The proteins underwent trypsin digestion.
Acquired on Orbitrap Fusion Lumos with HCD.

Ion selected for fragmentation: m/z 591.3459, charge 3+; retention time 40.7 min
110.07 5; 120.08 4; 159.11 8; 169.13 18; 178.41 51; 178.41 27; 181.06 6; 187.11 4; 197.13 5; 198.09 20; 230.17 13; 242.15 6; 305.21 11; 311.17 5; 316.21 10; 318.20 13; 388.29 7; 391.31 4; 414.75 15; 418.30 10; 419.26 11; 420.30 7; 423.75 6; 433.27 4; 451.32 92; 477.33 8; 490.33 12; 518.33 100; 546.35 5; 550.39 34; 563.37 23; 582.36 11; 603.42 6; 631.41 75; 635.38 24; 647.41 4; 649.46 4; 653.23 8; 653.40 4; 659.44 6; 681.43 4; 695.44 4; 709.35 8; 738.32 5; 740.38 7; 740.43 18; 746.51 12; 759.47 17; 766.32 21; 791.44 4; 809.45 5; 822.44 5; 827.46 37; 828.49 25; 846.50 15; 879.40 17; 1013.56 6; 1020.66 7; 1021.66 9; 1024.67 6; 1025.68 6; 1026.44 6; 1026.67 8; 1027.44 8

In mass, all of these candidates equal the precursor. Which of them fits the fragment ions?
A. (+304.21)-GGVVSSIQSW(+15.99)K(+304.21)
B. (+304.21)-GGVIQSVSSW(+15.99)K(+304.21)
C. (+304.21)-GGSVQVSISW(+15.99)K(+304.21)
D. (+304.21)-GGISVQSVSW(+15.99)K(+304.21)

B.

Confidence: 90%
Assignments:
| m/z | ion |
|---|---|
| 451.32 | y1+ |
| 653.40 | y2+ |
| 740.43 | y3+ |
| 827.46 | y4+ |
| 1013.56 | y6+ |
| 419.26 | b2+ |
| 518.33 | b3+ |
| 631.41 | b4+ |
| 759.47 | b5+ |
| 846.50 | b6+ |
| 635.38 | y2-H2O+ |
| 809.45 | y4-H2O+ |
| 828.49 | b6-H2O+ |
| 490.33 | a3+ |
| 603.42 | a4+ |
| 159.11 | internal SV-CO |
| 187.11 | internal SV |
| 242.15 | internal IQ |
| 305.21 | tag ion |